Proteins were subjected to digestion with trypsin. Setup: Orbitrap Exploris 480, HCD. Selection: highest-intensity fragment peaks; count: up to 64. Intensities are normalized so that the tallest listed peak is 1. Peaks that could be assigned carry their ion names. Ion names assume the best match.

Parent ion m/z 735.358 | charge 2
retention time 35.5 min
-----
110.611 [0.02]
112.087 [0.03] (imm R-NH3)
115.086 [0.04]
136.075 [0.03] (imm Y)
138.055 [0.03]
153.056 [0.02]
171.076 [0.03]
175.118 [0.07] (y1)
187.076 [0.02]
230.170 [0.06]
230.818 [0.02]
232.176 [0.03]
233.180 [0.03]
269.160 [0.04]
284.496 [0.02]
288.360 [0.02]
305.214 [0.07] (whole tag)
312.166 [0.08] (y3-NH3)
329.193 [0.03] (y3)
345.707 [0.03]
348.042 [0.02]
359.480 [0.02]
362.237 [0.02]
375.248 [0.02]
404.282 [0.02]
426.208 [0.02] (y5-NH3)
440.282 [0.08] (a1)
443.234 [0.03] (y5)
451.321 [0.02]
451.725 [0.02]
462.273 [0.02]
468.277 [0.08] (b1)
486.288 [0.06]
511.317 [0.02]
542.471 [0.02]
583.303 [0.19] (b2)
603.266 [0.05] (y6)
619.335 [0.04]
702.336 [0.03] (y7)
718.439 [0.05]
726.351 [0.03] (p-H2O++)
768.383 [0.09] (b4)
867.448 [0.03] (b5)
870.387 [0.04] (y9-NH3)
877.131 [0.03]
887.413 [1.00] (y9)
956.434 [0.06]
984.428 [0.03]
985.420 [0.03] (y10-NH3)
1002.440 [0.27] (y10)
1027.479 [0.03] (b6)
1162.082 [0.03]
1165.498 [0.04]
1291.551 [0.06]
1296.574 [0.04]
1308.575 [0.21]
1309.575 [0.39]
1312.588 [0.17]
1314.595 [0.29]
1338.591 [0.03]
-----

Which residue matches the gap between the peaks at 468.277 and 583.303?
The two peaks differ by 115.026; this matches asparagine (N) with deamidation, residue mass 115.027.

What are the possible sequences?
[TMTpro]-YN[Deamidated]GQVC[Carbamidomethyl]GGPGR
Chance of being right: 99%

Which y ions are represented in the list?
y1, y3, y5, y6, y7, y9 and y10.

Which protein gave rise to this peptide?
Integrin beta-2 (ITGB2, P05107), residues 544 to 554.